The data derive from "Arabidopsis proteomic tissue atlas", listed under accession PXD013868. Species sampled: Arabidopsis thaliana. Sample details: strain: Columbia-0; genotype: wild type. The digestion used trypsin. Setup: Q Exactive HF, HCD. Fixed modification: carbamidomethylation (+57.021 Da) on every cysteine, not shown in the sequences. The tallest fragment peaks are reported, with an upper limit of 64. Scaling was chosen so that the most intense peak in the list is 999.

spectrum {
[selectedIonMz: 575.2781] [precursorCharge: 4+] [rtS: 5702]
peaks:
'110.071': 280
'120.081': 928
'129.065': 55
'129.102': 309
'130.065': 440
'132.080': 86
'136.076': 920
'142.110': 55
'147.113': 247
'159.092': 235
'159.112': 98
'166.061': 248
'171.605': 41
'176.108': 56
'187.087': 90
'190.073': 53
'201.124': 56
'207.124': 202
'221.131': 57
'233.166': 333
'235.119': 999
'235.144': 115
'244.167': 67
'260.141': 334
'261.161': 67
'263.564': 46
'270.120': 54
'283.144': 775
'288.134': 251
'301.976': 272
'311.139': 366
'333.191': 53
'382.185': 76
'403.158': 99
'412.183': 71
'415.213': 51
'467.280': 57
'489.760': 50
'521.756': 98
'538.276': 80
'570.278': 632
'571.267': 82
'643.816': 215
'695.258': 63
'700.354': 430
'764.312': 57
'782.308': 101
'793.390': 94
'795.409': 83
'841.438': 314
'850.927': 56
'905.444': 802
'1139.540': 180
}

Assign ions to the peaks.
147.113: y1
905.444: y7
521.756: y8^2
1139.540: y9
570.278: y9^2
643.816: y10^2
700.354: y11^2
793.390: y13^2
850.927: y14^2
311.139: b2
412.183: b3
129.102: y1-H2O
841.438: y7-CH4SO
538.276: y9-CH4SO^2
782.308: b6-H2O
283.144: a2
207.124: internal PH-CO
233.166: internal LF-CO
235.119: internal PH
260.141: internal TW-CO
261.161: internal LF
288.134: internal TW
382.185: internal FPH
403.158: internal TWD
110.071: Imm-H
120.081: Imm-F
136.076: Imm-Y
159.092: Imm-W

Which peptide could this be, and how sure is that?
YFTWDSVLFPHPEEM[+15.9949]QKK, probability 99%